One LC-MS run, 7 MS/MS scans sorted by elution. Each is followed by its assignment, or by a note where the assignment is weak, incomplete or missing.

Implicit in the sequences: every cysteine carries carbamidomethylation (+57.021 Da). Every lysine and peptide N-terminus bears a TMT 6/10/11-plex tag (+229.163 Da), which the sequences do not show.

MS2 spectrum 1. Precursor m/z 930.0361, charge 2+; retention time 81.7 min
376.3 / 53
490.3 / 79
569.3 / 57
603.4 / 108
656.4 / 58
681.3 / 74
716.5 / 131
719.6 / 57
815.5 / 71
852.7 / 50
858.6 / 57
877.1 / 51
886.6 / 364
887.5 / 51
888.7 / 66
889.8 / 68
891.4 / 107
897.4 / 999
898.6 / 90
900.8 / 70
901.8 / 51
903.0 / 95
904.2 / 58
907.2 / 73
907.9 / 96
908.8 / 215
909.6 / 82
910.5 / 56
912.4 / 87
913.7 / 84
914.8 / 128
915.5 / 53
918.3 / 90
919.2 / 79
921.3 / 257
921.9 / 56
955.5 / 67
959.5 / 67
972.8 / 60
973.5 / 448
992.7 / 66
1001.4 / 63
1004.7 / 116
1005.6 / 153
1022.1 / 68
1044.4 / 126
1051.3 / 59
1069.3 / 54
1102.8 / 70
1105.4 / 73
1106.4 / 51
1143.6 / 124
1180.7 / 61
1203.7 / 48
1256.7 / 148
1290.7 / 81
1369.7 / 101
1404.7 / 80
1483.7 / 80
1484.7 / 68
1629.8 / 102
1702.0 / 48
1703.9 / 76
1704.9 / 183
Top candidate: PGANSTTDAVLLNK (99%)
Monoisotopic mass: 1858.0566 Da; From protein: Inositol 1,4,5-trisphosphate-gated calcium channel ITPR1 (ITPR1, Q14643); Residues: 78-91
Ion assignments:
y1: 376.3
y2: 490.3
b4: 569.3
y3: 603.4
b5: 656.4
y4: 716.5
y5: 815.5
b7: 858.6
y6: 886.6
y6 iso1: 887.5
p-H2O²⁺: 921.3
b8-H2O: 955.5
b8: 973.5
b9: 1044.4
b10: 1143.6
y9: 1203.7
b11: 1256.7
y10: 1290.7
b12: 1369.7
y11: 1404.7
b13: 1483.7
b13 iso1: 1484.7

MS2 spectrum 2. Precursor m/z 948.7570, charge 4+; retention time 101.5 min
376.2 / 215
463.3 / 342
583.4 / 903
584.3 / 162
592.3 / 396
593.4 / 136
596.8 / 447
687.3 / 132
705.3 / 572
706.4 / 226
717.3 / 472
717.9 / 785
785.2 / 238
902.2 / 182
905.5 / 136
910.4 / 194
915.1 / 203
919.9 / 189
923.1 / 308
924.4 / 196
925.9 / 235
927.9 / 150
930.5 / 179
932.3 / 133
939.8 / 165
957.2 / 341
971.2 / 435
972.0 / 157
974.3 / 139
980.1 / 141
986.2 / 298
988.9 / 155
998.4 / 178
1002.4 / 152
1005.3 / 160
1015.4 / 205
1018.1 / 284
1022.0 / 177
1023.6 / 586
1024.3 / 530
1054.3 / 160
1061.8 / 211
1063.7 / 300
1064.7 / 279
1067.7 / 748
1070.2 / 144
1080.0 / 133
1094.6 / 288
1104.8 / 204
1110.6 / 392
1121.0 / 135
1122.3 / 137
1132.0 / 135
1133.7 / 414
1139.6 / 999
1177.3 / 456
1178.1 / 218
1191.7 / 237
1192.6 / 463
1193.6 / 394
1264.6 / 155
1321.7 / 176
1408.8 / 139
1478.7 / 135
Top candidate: TGQEYKPGN(deam)PPAEIGQNISSNSSASILESK (45%); or TGQEYKPGNPPAEIGQNISSNSSASILESK isolated at M+1 (25%); or TGQ(deam)EYKPGNPPAEIGQNISSNSSASILESK (10%); or TGQEYKPGNPPAEIGQN(deam)ISSNSSASILESK (5%); or something else (15%)
From protein: Bifunctional glutamate/proline--tRNA ligase (EPRS1, P07814); Residues: 795-824
Ion assignments, assuming the first:
y1: 376.2
y2: 463.3
b6²⁺: 583.4
y3: 592.3
y3 iso1: 593.4
y4-H2O: 687.3
y4: 705.3
y4 iso1: 706.4
b9²⁺: 717.9
y6: 905.5
b13²⁺: 915.1
y16²⁺: 925.9
y8: 1063.7
b17²⁺: 1121.0
y20-H2O²⁺: 1122.3
y10 or b20²⁺: 1264.6
b21²⁺: 1321.7
b23²⁺: 1408.8
b25-H2O²⁺: 1478.7

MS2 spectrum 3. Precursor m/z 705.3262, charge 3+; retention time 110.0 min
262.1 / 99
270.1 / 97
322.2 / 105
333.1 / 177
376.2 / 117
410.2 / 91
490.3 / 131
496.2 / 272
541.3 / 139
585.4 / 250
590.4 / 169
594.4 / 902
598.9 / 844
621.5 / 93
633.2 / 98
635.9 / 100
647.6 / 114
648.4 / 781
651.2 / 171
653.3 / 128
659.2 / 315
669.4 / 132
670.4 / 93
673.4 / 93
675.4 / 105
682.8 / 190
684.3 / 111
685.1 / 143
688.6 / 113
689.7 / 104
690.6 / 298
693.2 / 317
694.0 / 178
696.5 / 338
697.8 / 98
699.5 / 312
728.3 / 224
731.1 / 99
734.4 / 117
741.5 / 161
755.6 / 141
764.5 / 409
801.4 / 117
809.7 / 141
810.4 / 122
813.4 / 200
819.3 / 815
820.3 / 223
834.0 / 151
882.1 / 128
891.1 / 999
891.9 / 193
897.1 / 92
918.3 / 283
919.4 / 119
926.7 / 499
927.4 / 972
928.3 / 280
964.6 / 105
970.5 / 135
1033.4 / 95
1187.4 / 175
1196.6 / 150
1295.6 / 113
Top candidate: FLYCNPGDVCYYASR (99%)
Monoisotopic mass: 2112.9600 Da; From protein: Collagen alpha-2(IV) chain (COL4A2, P08572); Residues: 1546-1560
Ion assignments:
y2: 262.1
y3: 333.1
y6²⁺: 410.2
b2: 490.3
y4: 496.2
b7²⁺: 541.3
y10²⁺: 594.4
b8²⁺: 598.9
b9²⁺: 648.4
y11²⁺: 651.2
b3: 653.3
y5: 659.2
p-H2O³⁺: 699.5
b10²⁺: 728.3
b4: 813.4
y6: 819.3
y6 iso1: 820.3
b12²⁺: 891.1
y7: 918.3
y7 iso1: 919.4
b13²⁺: 926.7
b5: 927.4
b5 iso1: 928.3
b14²⁺: 970.5
y8: 1033.4
y10: 1187.4
b8: 1196.6
b9: 1295.6

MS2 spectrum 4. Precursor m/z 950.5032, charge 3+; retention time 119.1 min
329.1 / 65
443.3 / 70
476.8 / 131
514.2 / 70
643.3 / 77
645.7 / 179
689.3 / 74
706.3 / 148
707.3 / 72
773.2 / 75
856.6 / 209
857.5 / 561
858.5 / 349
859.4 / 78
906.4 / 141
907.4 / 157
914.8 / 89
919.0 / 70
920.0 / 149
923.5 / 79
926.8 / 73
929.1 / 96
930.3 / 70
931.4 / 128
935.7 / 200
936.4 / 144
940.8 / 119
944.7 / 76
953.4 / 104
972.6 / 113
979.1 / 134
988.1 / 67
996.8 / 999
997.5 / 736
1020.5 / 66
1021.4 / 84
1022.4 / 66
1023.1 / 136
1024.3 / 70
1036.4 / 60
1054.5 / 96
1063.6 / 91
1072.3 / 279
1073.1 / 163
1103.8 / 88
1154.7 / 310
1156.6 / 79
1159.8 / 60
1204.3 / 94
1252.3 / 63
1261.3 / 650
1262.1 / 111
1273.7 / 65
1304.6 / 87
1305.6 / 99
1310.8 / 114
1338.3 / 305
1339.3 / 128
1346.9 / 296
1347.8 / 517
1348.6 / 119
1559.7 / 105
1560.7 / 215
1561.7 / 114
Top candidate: unassigned

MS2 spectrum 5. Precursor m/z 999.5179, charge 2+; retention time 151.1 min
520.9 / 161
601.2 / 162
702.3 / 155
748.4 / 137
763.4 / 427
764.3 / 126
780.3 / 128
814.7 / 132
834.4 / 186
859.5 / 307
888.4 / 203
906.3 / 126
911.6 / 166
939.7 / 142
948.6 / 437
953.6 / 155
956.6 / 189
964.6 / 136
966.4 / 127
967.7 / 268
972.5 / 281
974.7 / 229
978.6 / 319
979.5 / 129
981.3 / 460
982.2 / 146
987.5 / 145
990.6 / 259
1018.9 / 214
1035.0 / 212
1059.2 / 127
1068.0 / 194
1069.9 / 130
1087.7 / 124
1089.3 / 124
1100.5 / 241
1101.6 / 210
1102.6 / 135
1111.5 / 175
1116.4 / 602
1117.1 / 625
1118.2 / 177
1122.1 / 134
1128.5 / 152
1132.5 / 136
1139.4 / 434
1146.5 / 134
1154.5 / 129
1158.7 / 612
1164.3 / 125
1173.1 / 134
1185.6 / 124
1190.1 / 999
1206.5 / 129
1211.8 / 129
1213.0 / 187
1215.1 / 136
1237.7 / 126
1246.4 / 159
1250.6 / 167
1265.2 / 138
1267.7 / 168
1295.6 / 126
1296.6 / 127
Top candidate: QNEFYLDQVALSWR (65%); or something else (35%)
Ion assignments:
b3: 601.2
b4: 748.4
y7: 859.5
b5: 911.6
p-H2O²⁺: 990.6
y9: 1087.7
b7: 1139.4
y10 or b8-NH3: 1250.6
b8: 1267.7

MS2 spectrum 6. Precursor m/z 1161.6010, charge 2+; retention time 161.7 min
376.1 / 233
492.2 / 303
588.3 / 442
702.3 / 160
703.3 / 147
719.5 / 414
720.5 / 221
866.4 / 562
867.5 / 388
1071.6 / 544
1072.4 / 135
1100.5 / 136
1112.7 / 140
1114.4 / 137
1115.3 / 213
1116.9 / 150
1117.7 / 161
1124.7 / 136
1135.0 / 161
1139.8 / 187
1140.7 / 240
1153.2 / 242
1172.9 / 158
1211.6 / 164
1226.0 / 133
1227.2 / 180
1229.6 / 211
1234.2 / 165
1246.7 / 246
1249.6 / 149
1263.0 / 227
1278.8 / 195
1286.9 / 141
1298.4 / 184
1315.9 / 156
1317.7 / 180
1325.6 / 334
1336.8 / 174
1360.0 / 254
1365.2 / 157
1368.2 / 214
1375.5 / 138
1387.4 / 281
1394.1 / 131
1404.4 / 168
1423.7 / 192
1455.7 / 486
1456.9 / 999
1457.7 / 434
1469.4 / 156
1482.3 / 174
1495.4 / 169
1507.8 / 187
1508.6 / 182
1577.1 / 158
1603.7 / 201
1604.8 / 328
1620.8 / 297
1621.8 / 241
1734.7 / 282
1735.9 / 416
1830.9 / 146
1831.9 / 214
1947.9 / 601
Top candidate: FDVQFPEN(deam)NWINPDK (35%); or FDVQ(deam)FPENNWINPDK (25%); or FDVQFPENN(deam)WINPDK (15%); or something else (25%)
Ion assignments, assuming the first:
y1: 376.1
b2: 492.2
y3: 588.3
y4 or b4-NH3: 702.3
b4: 719.5
b4 iso1: 720.5
b5: 866.4
b5 iso1: 867.5
y10: 1456.9
y10 iso1: 1457.7
b10: 1507.8
b10 iso1: 1508.6
y11: 1603.7
b11: 1620.8
b11 iso1: 1621.8
b12: 1734.7
y13: 1830.9
b13: 1831.9

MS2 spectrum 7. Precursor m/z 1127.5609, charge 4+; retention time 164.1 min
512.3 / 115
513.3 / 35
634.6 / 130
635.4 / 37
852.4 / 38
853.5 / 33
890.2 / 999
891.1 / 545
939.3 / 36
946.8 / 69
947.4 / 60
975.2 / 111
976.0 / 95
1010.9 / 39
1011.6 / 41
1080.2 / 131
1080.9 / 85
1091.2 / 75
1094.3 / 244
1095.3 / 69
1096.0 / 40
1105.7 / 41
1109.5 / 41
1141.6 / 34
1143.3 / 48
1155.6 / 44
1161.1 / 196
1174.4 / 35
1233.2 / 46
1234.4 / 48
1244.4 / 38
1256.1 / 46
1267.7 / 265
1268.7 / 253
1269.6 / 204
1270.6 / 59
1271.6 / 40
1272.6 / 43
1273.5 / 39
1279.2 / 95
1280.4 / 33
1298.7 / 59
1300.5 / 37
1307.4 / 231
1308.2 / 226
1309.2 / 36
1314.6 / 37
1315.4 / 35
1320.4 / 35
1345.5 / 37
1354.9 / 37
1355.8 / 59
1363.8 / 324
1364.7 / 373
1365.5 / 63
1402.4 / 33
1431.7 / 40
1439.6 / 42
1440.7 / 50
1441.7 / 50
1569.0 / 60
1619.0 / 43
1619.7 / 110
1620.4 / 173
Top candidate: SVYCISSDGAGIQEAVEEAECAGLPGKPPAIQACN(deam)LQR isolated at M+2 (30%); or SVYCISSDGAGIQ(deam)EAVEEAECAGLPGKPPAIQACNLQR isolated at M+2 (25%); or SVYCISSDGAGIQEAVEEAECAGLPGKPPAIQ(deam)ACNLQR isolated at M+2 (10%); or SVYCISSDGAGIQEAVEEAECAGLPGKPPAIQACNLQR isolated at M+3 (10%); or something else (25%)
Ion assignments, assuming the first:
b5: 852.4
y7: 890.2
y7 iso1: 891.1
y18²⁺: 1091.2
b8: 1141.6
y19²⁺: 1155.6
b23²⁺: 1307.4
y22²⁺: 1320.4
b24²⁺: 1363.8
b12: 1439.6
b26²⁺: 1440.7
y28²⁺: 1619.0
b27²⁺: 1619.7

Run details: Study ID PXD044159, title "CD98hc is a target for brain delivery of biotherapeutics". The origin of the sample is Homo sapiens. Proteins were digested with trypsin. For these measurements the instrument was Orbitrap Fusion and fragmentation was done by CID. MS2 resolution: low (0.5 m/z tolerance).